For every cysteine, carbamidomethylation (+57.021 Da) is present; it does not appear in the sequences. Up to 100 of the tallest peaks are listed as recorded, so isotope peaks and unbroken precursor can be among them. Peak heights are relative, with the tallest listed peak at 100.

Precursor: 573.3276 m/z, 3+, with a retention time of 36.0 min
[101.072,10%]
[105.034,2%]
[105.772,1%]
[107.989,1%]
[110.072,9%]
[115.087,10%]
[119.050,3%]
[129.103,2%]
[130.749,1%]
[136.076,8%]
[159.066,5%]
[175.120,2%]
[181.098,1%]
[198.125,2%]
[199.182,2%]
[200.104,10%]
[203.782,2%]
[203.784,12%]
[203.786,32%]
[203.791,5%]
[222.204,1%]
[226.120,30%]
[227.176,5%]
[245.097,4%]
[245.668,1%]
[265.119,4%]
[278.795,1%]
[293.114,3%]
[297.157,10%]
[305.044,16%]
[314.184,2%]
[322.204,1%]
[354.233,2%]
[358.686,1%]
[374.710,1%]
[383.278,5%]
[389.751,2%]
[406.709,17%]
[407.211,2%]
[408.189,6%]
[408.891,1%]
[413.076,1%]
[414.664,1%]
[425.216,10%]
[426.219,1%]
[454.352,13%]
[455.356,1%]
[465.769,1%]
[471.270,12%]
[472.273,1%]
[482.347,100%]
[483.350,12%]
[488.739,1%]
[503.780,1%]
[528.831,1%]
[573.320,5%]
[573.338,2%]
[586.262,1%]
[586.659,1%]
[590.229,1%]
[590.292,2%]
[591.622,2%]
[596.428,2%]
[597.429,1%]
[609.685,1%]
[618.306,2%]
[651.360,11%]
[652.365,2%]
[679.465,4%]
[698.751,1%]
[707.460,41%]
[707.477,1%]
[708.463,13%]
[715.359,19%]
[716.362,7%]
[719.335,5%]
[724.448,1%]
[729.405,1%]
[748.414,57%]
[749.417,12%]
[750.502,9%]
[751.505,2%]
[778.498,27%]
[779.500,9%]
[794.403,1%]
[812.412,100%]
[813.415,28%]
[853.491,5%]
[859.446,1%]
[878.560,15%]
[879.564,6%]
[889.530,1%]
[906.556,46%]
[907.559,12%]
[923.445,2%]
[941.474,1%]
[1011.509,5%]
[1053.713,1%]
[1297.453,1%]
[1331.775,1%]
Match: RLLVPQAQPPM[Oxidation]PAQR, firm
PTMs: oxidation on M11
Molecular formula: C75H128N24O20S
Monoisotopic mass: 1716.9457 Da
Precursor error: +8.9 ppm
Explained intensity: 79%
Protein: SWI/SNF-related matrix-associated actin-dependent regulator of chromatin subfamily D member 2 (SMARCD2, Q92925)
Protein positions: 118-132
Organism: Homo sapiens
Precursor neutral mass: 1716.961 Da
Order taken from the database: R1-L3, P5-Q6, P12-Q14
Peak annotations: immonium Q 101.072 | y1 175.120 | internal PQ-28 198.125 | internal LL-28 199.182 | internal QA 200.104 | internal PQ 226.120 | internal LL 227.176 | internal PM[Oxidation] 245.097 | internal PQA 297.157 | b6^2 354.233 | y7-64^2 374.710 | b3 383.278 | b7^2 389.751 | y7^2 406.709 | y7^2 M+1 407.211 | internal PQAQ 425.216 | internal PQAQ M+1 426.219 | a4 454.352 | a4 M+1 455.356 | y4 471.270 | y4 M+1 472.273 | b4 482.347 | b4 M+1 483.350 | y5 618.306 | y6-64 651.360 | y6-64 M+1 652.365 | a6 679.465 | b6 707.460 | b6 M+1 708.463 | y6 715.359 | y6 M+1 716.362 | y7-64 748.414 | y7-64 M+1 749.417 | a7 750.502 | a7 M+1 751.505 | b7 778.498 | b7 M+1 779.500 | y7 812.412 | y7 M+1 813.415 | a8 878.560 | a8 M+1 879.564 | b8-17 889.530 | b8 906.556 | b8 M+1 907.559 | y8-17 923.445 | y9 1011.509

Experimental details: The sample originates from Homo sapiens. Sample conditions: strain: U2OS; material: cells; method: Q Exactive HF; fraction: F6. The proteins underwent trypsin digestion. Precursor fragmentation: HCD.